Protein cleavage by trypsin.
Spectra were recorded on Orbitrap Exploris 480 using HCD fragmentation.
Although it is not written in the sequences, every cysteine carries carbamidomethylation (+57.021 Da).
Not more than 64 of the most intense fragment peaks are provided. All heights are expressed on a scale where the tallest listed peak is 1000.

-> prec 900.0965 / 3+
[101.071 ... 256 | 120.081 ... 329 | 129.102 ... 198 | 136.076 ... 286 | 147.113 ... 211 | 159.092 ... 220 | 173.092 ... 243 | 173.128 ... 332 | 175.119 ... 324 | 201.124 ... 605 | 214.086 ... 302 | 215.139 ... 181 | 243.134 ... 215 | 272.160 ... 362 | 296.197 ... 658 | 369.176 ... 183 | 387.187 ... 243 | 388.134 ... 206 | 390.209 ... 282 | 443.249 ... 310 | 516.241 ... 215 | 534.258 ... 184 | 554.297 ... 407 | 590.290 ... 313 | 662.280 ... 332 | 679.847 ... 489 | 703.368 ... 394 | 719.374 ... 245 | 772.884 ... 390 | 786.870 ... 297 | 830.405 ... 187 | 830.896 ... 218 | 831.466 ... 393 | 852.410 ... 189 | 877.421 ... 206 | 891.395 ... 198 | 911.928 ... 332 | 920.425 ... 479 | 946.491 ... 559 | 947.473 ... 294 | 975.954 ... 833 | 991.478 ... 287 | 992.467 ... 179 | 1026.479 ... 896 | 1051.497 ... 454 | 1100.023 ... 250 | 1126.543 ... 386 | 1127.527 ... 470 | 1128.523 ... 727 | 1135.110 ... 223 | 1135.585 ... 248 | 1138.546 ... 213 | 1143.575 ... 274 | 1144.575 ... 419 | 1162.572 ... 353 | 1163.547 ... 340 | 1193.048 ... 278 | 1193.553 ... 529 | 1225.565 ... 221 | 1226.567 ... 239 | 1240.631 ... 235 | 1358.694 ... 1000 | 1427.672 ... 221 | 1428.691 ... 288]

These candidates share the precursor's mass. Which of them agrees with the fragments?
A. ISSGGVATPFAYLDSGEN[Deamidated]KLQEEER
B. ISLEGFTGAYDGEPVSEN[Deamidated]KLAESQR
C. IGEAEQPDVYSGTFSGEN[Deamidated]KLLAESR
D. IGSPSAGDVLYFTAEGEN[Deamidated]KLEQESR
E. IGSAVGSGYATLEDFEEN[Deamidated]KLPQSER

Answer: B
The counts of b and y ions that match are 2 for A, 19 for B, 2 for C, 1 for D and 1 for E.

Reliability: 99%
Marked peaks: 101.071 imm. Q, 120.081 imm. F, 136.076 imm. Y, 173.128 a2, 175.119 y1, 201.124 b2, 215.139 int(LE-CO), 243.134 int(LE), 296.197 b3-H2O, 387.187 int(SLEG), 390.209 y3, 443.249 b4, 590.290 y5, 679.847 y12^2, 703.368 y6, 772.884 y14^2, 830.405 y15^2, 831.466 y7, 911.928 y16^2, 946.491 y8, 975.954 y18^2, 1026.479 y19^2, 1100.023 y20^2, 1128.523 y21^2, 1144.575 y10-H2O, 1162.572 y10, 1193.048 y22^2, 1193.553 b12-H2O, 1358.694 y12